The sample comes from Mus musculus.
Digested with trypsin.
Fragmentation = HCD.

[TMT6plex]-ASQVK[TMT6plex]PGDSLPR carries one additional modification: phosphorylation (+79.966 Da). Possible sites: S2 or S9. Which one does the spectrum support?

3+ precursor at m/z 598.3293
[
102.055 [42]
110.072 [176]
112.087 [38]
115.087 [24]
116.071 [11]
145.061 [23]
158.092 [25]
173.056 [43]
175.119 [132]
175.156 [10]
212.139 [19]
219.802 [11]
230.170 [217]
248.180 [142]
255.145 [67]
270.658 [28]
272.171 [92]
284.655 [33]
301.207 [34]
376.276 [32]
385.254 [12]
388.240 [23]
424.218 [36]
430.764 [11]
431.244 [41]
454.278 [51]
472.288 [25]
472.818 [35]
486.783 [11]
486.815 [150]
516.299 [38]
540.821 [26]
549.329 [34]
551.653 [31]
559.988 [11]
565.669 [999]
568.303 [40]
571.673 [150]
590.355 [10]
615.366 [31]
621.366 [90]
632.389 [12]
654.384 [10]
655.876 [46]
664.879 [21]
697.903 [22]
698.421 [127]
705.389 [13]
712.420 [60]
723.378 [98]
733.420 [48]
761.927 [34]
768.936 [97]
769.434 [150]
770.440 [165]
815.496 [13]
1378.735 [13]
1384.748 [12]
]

For b5++ at 486.815, b3+ at 516.299 and b8++ at 621.366, S9 gives a match and placement on S2 gives none. The position is S9, as in [TMT6plex]-ASQVK[TMT6plex]PGDS[Phospho]LPR.

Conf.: 99%
Peak annotations:
p-H3PO4+++	565.669
intact tag	230.170
b5++	486.815
y1+	175.119
y7-H3PO4+	723.378
y2+	272.171
b8++	621.366
y2-NH3+	255.145
b10-H3PO4++	712.420
y4-H3PO4+	454.278
b9-H3PO4++	655.876
internal GD	173.056
b3+	516.299
imm R-NH3	112.087
b1+	301.207
b4+	615.366
y8-H3PO4++	540.821
y1-NH3+	158.092
internal GD-CO	145.061
b2+	388.240
y11-H3PO4++	697.903
y3+	385.254
y9-H3PO4++	590.355
y10-H3PO4++	654.384